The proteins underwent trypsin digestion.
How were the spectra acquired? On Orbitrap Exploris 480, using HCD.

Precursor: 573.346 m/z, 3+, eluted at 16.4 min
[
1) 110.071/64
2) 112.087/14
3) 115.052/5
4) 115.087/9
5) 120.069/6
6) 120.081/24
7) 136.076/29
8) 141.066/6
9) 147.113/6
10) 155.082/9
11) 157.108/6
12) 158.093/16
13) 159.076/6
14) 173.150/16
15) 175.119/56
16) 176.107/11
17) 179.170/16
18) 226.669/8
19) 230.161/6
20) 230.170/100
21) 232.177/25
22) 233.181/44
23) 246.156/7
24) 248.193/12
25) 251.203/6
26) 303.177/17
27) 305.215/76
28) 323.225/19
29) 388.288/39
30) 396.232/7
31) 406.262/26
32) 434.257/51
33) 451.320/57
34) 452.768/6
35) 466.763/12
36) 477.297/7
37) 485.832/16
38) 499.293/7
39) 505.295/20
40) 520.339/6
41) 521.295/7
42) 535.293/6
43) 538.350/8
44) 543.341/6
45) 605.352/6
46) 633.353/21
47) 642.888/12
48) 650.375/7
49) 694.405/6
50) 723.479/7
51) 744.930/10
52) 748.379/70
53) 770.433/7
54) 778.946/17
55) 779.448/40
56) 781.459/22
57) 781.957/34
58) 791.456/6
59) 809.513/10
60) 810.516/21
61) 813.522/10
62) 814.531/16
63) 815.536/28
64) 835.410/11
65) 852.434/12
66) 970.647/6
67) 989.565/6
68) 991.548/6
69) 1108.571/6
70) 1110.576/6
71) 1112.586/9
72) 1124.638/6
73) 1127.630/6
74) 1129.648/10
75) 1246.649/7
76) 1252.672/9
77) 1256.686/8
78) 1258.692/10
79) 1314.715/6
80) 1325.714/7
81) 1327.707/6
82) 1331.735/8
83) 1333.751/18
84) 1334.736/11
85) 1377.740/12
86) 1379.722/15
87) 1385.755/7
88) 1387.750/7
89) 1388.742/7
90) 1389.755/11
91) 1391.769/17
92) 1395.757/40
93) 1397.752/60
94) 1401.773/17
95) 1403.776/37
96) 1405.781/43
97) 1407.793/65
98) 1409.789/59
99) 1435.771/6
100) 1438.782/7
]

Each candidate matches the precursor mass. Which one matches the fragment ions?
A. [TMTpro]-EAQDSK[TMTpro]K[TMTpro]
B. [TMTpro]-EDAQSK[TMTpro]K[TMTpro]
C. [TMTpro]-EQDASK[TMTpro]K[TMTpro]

A: [TMTpro]-EAQDSK[TMTpro]K[TMTpro]. The number of matched b and y ions is 10 for A, 7 for B and 7 for C.

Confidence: secure
Annotation:
m/z 451.320: y1
m/z 970.647: y3
m/z 485.832: y3++
m/z 543.341: y4++
m/z 642.888: y6++
m/z 434.257: b1
m/z 505.295: b2
m/z 633.353: b3
m/z 748.379: b4
m/z 835.410: b5
m/z 406.262: a1
m/z 477.297: a2
m/z 605.352: a3
m/z 305.215: intact tag